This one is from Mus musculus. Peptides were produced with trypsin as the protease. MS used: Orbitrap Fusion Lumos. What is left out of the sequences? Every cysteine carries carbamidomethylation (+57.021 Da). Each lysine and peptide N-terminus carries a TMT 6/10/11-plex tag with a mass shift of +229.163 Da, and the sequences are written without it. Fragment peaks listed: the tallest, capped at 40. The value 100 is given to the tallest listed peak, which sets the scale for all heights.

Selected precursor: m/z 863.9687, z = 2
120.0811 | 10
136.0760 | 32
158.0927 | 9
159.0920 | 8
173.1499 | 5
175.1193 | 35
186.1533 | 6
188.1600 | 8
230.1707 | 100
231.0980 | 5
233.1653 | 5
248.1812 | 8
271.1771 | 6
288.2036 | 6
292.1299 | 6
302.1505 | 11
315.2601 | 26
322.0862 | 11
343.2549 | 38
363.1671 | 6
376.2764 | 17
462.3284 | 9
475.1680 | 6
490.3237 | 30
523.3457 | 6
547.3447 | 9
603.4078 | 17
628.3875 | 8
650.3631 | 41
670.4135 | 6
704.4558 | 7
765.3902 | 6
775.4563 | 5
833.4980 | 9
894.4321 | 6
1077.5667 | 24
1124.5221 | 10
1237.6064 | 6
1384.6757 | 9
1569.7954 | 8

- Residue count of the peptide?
  It has 12 residues.

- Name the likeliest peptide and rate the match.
  1. LFITEEDYQALR | 99%

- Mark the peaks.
  immonium F at 120.0811 | immonium Y at 136.0760 | y1-NH3 at 158.0927 | y1 at 175.1193 | whole tag at 230.1707 | internal TE at 231.0980 | y2-NH3 at 271.1771 | y2 at 288.2036 | internal YQ at 292.1299 | a1 at 315.2601 | b1 at 343.2549 | internal YQA at 363.1671 | a2 at 462.3284 | internal TEED at 475.1680 | b2 at 490.3237 | b3 at 603.4078 | y5 at 650.3631 | b4 at 704.4558 | y6 at 765.3902 | b5 at 833.4980 | y7 at 894.4321 | b7 at 1077.5667 | y9 at 1124.5221 | y10 at 1237.6064 | y11 at 1384.6757

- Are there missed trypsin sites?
  Missed sites: 0.

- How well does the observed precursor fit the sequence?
  Taking 863.9643 as the calculated m/z, the error equals +5.1 ppm.